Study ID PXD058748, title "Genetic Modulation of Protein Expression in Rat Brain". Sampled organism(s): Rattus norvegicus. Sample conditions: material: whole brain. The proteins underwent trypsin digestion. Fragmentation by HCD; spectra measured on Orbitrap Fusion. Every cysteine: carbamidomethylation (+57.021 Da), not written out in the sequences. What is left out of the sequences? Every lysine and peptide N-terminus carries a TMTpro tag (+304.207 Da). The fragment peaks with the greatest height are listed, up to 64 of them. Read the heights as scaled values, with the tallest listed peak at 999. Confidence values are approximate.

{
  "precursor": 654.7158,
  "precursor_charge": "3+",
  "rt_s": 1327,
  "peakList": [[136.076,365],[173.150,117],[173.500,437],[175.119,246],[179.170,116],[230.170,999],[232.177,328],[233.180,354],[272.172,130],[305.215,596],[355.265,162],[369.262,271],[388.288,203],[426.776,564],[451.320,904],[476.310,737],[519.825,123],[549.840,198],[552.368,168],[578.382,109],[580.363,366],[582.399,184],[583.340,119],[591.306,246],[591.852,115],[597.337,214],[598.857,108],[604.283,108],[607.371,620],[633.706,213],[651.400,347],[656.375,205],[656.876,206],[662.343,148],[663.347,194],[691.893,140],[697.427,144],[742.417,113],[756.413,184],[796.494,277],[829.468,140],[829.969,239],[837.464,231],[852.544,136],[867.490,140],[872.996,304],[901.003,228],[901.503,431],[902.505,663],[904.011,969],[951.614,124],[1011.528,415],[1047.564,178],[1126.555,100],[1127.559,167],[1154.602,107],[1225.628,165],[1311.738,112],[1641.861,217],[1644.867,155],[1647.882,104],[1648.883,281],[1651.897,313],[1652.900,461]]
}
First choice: KVDSSGEAEK (confidence 99%)
Modifications: only the fixed ones | Monoisotopic mass: 1961.1251 Da | Precursor error: +0.2 ppm | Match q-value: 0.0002 | Organism: Rattus norvegicus | Measured neutral mass: 1961.126 Da | Order not shown by the fragments: none
Fragment matches: 451.32: y1 +K; 580.36: y2 +E; 651.40: y3 +A; 837.46: y5 +GE; 1011.53: y7 +SS; 1126.56: y8 +D; 1225.63: y9 +V; 369.26: b1 2+ +K; 951.61: b3 +VD; 476.31: b3 2+; 519.83: b4 2+ +S; 591.85: b6 2+ +SG; 1311.74: b7 +E; 656.38: b7 2+; 691.89: b8 2+ +A; 756.41: b9 2+ +E; 583.34: b6-NH3 2+; 305.22: whole tag; 656.88: b7 2+ isotope